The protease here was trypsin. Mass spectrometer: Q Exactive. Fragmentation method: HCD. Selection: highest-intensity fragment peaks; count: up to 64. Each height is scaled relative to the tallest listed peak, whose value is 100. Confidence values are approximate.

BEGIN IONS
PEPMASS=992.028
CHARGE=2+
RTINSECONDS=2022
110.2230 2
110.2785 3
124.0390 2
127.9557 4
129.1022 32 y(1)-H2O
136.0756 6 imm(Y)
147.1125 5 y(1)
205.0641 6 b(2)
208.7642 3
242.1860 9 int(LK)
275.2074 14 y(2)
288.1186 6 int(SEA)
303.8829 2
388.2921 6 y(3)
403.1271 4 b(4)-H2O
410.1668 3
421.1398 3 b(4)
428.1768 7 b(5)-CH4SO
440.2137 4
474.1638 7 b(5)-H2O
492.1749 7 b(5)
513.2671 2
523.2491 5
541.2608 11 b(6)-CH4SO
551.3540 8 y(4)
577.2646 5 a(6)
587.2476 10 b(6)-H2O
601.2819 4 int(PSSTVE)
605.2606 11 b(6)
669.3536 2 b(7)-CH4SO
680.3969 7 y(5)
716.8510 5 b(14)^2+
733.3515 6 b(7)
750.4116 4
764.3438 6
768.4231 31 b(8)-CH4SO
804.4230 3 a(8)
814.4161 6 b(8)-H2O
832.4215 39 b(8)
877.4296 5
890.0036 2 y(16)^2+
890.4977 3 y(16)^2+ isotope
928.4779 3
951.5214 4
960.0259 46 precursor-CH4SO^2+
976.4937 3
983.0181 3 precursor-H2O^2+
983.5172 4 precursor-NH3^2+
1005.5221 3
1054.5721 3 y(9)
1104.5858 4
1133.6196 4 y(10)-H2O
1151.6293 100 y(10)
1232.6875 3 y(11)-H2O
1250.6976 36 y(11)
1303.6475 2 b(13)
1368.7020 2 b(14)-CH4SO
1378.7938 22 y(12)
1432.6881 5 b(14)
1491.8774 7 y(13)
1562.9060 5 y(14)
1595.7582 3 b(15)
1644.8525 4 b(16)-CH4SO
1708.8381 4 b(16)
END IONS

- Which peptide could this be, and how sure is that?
  1. GM[+15.9949]SEALKVPSSTVEYLKK, probability 99%

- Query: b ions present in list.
  b2, b4, b5, b6, b7, b8, b13, b14, b15 and b16.

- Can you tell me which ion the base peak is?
  m/z 1151.6293 = y(10); the last 10 residues (PSSTVEYLKK), charge 1+.